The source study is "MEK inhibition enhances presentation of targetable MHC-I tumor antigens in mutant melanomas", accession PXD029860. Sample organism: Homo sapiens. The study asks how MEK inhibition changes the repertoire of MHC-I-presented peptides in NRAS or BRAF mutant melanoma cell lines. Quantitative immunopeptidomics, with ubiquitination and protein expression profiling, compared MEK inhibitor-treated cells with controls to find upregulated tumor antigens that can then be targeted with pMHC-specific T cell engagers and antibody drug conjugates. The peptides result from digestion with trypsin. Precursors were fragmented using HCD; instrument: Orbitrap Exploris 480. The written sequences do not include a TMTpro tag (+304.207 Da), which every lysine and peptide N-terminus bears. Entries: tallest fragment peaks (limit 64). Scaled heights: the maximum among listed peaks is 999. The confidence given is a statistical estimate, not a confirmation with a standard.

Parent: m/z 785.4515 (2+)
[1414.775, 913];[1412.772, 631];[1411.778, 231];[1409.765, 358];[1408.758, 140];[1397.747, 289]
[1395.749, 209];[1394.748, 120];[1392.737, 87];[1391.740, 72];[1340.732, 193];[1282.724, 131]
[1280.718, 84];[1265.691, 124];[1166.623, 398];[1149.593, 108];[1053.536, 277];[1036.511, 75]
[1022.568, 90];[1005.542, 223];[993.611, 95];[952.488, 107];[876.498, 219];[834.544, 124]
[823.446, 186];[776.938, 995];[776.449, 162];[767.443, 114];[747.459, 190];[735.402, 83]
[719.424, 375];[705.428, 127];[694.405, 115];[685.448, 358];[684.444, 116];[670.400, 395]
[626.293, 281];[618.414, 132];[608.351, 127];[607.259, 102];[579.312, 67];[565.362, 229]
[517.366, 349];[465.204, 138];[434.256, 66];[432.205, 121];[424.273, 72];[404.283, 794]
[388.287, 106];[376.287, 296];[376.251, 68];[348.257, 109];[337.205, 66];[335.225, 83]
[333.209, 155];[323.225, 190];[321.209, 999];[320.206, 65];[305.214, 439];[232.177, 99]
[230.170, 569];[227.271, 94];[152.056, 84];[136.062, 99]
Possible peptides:
- VITEEEKN 99%
Modifications: only the fixed ones | Precursor error: -1.4 ppm | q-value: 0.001 | Protein: Large ribosomal subunit protein eL13 (RPL13, P26373) | Measured neutral mass: 1568.888 Da | Order not fixed by the main ion series: none
Ion assignments:
- 305.21: cleaved tag
- 376.29: a_1
- 404.28: b_1
- 517.37: b_2
- 565.36: y_2
- 618.41: b_3
- 694.41: y_3
- 719.42: b_7(2+)
- 747.46: b_4
- 776.45: prec-H2O(2+)
- 776.94: prec-NH3(2+)
- 823.45: y_4
- 876.50: b_5
- 952.49: y_5
- 1005.54: b_6
- 1036.51: y_6-NH3
- 1053.54: y_6
- 1149.59: y_7-NH3
- 1166.62: y_7